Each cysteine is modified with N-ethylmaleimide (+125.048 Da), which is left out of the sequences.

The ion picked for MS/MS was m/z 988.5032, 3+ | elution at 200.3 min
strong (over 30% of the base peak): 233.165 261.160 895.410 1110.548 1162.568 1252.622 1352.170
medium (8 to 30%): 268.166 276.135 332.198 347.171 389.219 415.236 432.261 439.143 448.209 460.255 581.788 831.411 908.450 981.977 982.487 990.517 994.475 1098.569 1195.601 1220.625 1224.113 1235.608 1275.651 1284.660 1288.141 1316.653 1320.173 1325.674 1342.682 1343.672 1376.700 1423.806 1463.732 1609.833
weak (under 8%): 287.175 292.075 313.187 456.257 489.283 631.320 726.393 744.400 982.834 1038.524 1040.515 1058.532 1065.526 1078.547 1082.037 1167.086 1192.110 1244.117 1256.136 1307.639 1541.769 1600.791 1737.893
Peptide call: FLAGAGGGLGSIFGSAHSTLPAVPM[+15.9949]AYNQR
Estimated probability: 99%
PTMs: oxidation on M25; Calculated monoisotopic mass: 2962.4760 Da; Precursor error: +4.0 ppm; Bond coverage: 19 of 29; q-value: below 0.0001; Measured neutral mass: 2962.488 Da
Annotation: [(233.165, "a2"), (261.160, "b2"), (268.166, "internal-PAV"), (313.187, "internal-LAGA"), (332.198, "b3"), (389.219, "b4"), (432.261, "a5"), (448.209, "y7++"), (460.255, "b5"), (581.788, "y10++"), (631.320, "b8"), (726.393, "b9-H2O"), (744.400, "b9"), (831.411, "y7-CH4SO"), (895.410, "y7"), (908.450, "y17++"), (981.977, "y18++"), (982.487, "y18++ M+1"), (994.475, "y8"), (1038.524, "y19++"), (1078.547, "y21-CH4SO++"), (1082.037, "y20++"), (1098.569, "y10-CH4SO"), (1110.548, "y21++"), (1162.568, "y10"), (1167.086, "y22++"), (1192.110, "y24-CH4SO++"), (1195.601, "y23++"), (1220.625, "y25-CH4SO++"), (1224.113, "y24++"), (1244.117, "y25-NH3++"), (1252.622, "y25++"), (1256.136, "y26-CH4SO++"), (1275.651, "y11"), (1284.660, "y27-CH4SO++"), (1288.141, "y26++"), (1307.639, "y27-H2O++"), (1316.653, "y27++"), (1320.173, "y28-CH4SO++"), (1352.170, "y28++"), (1376.700, "y12"), (1463.732, "y13"), (1600.791, "y14")]

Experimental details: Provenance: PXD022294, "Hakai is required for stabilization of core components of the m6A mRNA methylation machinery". The biological material was derived from Drosophila melanogaster. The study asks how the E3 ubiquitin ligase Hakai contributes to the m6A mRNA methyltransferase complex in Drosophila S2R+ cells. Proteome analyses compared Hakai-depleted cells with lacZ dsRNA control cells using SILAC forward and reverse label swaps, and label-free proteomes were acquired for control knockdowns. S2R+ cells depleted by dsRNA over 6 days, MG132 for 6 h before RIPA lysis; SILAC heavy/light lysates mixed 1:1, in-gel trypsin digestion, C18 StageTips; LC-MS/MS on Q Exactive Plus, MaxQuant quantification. Recorded for this sample: strain: S2R+; material: cells; genotype: control knockdown (lacZ dsRNA). The proteins had been digested by trypsin. Instrument used: Q Exactive Plus. Fragmentation used: HCD.